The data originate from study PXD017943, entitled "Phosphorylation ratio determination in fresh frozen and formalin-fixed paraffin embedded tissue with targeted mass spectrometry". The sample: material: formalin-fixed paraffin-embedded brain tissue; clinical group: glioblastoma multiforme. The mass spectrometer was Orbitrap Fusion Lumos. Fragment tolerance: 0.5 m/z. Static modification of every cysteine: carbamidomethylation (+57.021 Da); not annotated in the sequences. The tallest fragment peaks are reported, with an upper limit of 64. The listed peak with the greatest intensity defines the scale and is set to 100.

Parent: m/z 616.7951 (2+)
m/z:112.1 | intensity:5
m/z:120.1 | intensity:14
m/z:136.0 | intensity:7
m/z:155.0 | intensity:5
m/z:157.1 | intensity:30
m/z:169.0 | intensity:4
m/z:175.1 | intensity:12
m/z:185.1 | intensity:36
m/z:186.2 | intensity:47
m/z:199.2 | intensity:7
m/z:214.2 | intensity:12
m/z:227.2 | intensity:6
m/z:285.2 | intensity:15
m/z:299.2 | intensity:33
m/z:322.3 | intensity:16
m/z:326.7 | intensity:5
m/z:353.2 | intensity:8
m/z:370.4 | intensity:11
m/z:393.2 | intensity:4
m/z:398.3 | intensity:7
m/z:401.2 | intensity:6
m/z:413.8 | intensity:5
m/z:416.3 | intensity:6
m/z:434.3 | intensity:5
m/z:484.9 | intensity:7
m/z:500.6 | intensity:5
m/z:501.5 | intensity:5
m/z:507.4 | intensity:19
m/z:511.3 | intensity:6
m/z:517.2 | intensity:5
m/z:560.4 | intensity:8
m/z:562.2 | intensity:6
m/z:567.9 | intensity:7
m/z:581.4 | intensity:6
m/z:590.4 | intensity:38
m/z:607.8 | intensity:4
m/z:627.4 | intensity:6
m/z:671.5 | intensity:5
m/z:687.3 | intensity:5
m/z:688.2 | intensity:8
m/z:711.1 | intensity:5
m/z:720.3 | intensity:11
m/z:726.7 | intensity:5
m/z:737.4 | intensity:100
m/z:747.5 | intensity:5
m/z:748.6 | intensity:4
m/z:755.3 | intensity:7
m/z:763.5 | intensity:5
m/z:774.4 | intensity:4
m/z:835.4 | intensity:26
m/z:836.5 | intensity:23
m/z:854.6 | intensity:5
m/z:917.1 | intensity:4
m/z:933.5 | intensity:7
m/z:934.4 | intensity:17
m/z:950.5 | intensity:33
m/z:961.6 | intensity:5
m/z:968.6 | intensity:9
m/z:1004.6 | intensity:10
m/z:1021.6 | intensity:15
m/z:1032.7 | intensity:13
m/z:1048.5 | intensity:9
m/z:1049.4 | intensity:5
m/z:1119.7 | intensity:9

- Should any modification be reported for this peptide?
  Yes, namely phosphorylation on T6.

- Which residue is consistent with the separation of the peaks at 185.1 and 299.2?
  Difference 114.1, in line with asparagine (N) (residue mass 114.0).

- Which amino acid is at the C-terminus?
  Arginine, i.e. R.

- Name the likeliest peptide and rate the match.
  IANVFT[+79.9663]NAFR 99%

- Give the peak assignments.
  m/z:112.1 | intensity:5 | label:unassigned
m/z:120.1 | intensity:14 | label:Imm-F
m/z:136.0 | intensity:7 | label:unassigned
m/z:155.0 | intensity:5 | label:unassigned
m/z:157.1 | intensity:30 | label:a2
m/z:169.0 | intensity:4 | label:unassigned
m/z:175.1 | intensity:12 | label:y1
m/z:185.1 | intensity:36 | label:b2
m/z:186.2 | intensity:47 | label:unassigned
m/z:199.2 | intensity:7 | label:unassigned
m/z:214.2 | intensity:12 | label:unassigned
m/z:227.2 | intensity:6 | label:unassigned
m/z:285.2 | intensity:15 | label:unassigned
m/z:299.2 | intensity:33 | label:b3
m/z:322.3 | intensity:16 | label:y2
m/z:326.7 | intensity:5 | label:unassigned
m/z:353.2 | intensity:8 | label:unassigned
m/z:370.4 | intensity:11 | label:a4
m/z:393.2 | intensity:4 | label:y3
m/z:398.3 | intensity:7 | label:b4
m/z:401.2 | intensity:6 | label:unassigned
m/z:413.8 | intensity:5 | label:unassigned
m/z:416.3 | intensity:6 | label:unassigned
m/z:434.3 | intensity:5 | label:unassigned
m/z:484.9 | intensity:7 | label:unassigned
m/z:500.6 | intensity:5 | label:unassigned
m/z:501.5 | intensity:5 | label:unassigned
m/z:507.4 | intensity:19 | label:y4
m/z:511.3 | intensity:6 | label:y9-98^2
m/z:517.2 | intensity:5 | label:unassigned
m/z:560.4 | intensity:8 | label:y9^2
m/z:562.2 | intensity:6 | label:unassigned
m/z:567.9 | intensity:7 | label:unassigned
m/z:581.4 | intensity:6 | label:unassigned
m/z:590.4 | intensity:38 | label:y5-98
m/z:607.8 | intensity:4 | label:precursor-18^2
m/z:627.4 | intensity:6 | label:unassigned
m/z:671.5 | intensity:5 | label:unassigned
m/z:687.3 | intensity:5 | label:unassigned
m/z:688.2 | intensity:8 | label:y5
m/z:711.1 | intensity:5 | label:unassigned
m/z:720.3 | intensity:11 | label:unassigned
m/z:726.7 | intensity:5 | label:unassigned
m/z:737.4 | intensity:100 | label:y6-98
m/z:747.5 | intensity:5 | label:unassigned
m/z:748.6 | intensity:4 | label:unassigned
m/z:755.3 | intensity:7 | label:unassigned
m/z:763.5 | intensity:5 | label:unassigned
m/z:774.4 | intensity:4 | label:unassigned
m/z:835.4 | intensity:26 | label:y6
m/z:836.5 | intensity:23 | label:unassigned
m/z:854.6 | intensity:5 | label:unassigned
m/z:917.1 | intensity:4 | label:unassigned
m/z:933.5 | intensity:7 | label:unassigned
m/z:934.4 | intensity:17 | label:y7
m/z:950.5 | intensity:33 | label:y8-98
m/z:961.6 | intensity:5 | label:unassigned
m/z:968.6 | intensity:9 | label:unassigned
m/z:1004.6 | intensity:10 | label:unassigned
m/z:1021.6 | intensity:15 | label:y9-98
m/z:1032.7 | intensity:13 | label:unassigned
m/z:1048.5 | intensity:9 | label:y8
m/z:1049.4 | intensity:5 | label:y8 iso1
m/z:1119.7 | intensity:9 | label:y9